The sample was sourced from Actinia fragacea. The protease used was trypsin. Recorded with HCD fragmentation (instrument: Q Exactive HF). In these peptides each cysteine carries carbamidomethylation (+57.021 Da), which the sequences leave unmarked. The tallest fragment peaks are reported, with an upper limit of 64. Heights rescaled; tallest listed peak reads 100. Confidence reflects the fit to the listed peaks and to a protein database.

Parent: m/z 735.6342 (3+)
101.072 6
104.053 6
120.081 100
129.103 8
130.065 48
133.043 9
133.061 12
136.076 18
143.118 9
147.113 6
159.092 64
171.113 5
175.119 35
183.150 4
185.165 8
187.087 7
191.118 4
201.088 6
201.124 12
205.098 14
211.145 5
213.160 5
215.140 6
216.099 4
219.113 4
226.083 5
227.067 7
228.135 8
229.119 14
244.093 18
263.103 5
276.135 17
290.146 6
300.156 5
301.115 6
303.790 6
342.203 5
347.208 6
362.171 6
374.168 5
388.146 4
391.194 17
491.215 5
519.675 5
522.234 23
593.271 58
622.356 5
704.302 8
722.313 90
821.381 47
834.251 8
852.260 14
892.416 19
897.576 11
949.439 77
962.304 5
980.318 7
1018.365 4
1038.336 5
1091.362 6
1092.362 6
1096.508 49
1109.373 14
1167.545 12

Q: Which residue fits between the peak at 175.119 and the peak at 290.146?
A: They sit 115.027 apart, and that matches aspartate (D) (residue mass 115.027).

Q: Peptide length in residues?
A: 20 amino acid residues.

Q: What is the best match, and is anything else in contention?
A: DQGSCGSCWAFGAVEAMTDR (99%)

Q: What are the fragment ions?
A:
- 120.081: F immonium
- 722.313: y6
- 949.439: y9
- 159.092: W immonium
- 593.271: y5
- 1096.508: y10
- 821.381: y7
- 175.119: y1
- 522.234: y4
- 892.416: y8
- 244.093: b2
- 391.194: y3
- 276.135: int. AFG
- 852.260: b8
- 229.119: int. VE
- 205.098: int. FG
- 1109.373: b10
- 1167.545: y11
- 201.124: int. VE-CO
- 133.043: C(cam) immonium
- 143.118: int. AV-CO
- 704.302: y6-H2O
- 834.251: b8-H2O
- 228.135: int. GAV
- 227.067: b2-NH3
- 104.053: M immonium
- 290.146: y2
- 201.088: int. EA
- 101.072: Q immonium
- 301.115: b3
- 1092.362: b10-H2O isotope
- 1091.362: b10-H2O
- 300.156: int. AVE
- 171.113: int. AV
- 1038.336: b9
- 374.168: y3-NH3
- 226.083: b2-H2O
- 191.118: int. AF-CO
- 219.113: int. AF
- 388.146: b4
- 216.099: a2

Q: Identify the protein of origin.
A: Cathepsin B-like (LOC116293307, A0A6P8HVF3, Actinia tenebrosa), residues 102 to 121.